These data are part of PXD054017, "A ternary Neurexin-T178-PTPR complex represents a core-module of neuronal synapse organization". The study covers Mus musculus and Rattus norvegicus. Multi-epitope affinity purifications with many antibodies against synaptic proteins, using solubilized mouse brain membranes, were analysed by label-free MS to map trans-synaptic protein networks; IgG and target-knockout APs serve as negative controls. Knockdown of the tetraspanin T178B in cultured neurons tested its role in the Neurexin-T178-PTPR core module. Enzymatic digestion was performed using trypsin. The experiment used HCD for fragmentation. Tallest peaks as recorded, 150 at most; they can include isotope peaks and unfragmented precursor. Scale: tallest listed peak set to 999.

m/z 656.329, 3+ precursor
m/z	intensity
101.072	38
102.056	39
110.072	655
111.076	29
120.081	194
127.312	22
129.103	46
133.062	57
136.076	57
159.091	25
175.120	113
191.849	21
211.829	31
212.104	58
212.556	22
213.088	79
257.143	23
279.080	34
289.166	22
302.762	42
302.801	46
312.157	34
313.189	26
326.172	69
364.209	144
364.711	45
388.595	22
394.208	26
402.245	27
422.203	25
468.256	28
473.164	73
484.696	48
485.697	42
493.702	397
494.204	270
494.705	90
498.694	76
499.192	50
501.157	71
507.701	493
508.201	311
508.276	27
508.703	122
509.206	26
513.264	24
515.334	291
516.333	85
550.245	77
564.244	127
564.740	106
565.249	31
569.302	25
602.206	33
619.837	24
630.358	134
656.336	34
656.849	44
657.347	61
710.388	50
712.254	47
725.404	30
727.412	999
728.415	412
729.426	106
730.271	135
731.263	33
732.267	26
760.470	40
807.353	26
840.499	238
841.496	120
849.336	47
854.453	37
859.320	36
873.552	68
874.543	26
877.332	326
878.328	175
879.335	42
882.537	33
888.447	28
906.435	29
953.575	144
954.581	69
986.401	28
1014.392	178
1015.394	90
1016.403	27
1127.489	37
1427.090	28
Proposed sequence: C(+39.99)YGHTQFHLLPDILNR
Confidence: 70%
Alternatives: none in contention
Precursor neutral mass: 1965.965 Da
Fragment assignments: 101.072 [immonium Q], 110.072 [immonium H], 111.076 [immonium H 13C], 120.081 [immonium F], 136.076 [immonium Y], 175.120 [y1], 213.088 [internal PD], 279.080 [a2], 289.166 [y2], 326.172 [internal LPD], 364.209 [y6++], 364.711 [y6++ 13C], 402.245 [y3], 473.164 [a4], 498.694 [b8-H2O++], 499.192 [b8-H2O++ 13C], 501.157 [b4], 507.701 [b8++], 508.201 [b8++ 13C], 508.703 [b8++ 13C2], 509.206 [b8++ 13C3], 515.334 [y4], 516.333 [y4 13C], 564.244 [b9++], 564.740 [b9++ 13C], 602.206 [b5], 630.358 [y5], 710.388 [y6-NH3], 712.254 [b6-H2O], 725.404 [y12-NH3++], 727.412 [y6], 728.415 [y6 13C], 730.271 [b6], 840.499 [y7], 841.496 [y7 13C], 849.336 [a7], 859.320 [b7-H2O], 877.332 [b7], 878.328 [b7 13C], 879.335 [b7 13C2], 953.575 [y8], 954.581 [y8 13C], 986.401 [a8], 1014.392 [b8], 1015.394 [b8 13C], 1016.403 [b8 13C2], 1127.489 [b9]